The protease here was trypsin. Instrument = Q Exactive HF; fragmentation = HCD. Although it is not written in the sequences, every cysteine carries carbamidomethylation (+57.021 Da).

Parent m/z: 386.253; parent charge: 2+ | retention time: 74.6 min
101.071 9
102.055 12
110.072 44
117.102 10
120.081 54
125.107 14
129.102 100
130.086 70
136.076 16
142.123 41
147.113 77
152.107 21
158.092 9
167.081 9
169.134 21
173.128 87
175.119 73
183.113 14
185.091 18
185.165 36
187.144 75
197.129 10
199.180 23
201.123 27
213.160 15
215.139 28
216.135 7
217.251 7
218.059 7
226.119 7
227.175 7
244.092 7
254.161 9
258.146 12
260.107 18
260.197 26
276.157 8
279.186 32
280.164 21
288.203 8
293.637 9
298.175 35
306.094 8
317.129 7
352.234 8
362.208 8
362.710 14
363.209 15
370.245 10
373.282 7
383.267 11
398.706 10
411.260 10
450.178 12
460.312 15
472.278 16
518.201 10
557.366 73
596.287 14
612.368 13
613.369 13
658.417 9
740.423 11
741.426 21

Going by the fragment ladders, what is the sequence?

The precursor m/z of 386.253 at charge 2+ translates to a neutral mass of 770.491 Da.

y ions in order from the C-terminus, measured from water plus a proton (19.018):
y1 147.113: +128.095 = K
y2 260.197: +113.084 = L/I
y3 373.282: +113.085 = L/I
y4 460.312: +87.030 = S
y5 557.366: +97.054 = P
y6 658.417: +101.051 = T
Final y -> MH+: 113.08 = L/I

The peptide assignment is LTPSILK, for which the calculated mass is 770.490 Da. Note that the steps do not separate L from I.

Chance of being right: 99%
Fragment ions: 147.11: y1+, 260.20: y2+, 373.28: y3+, 460.31: y4+, 557.37: y5+, 279.19: y5++, 658.42: y6+, 215.14: b2+, 129.10: y1-H2O+, 130.09: y1-NH3+, 197.13: b2-H2O+, 187.14: a2+, 280.16: internal PSI-H2O, 298.18: internal PSI, 411.26: internal PSIL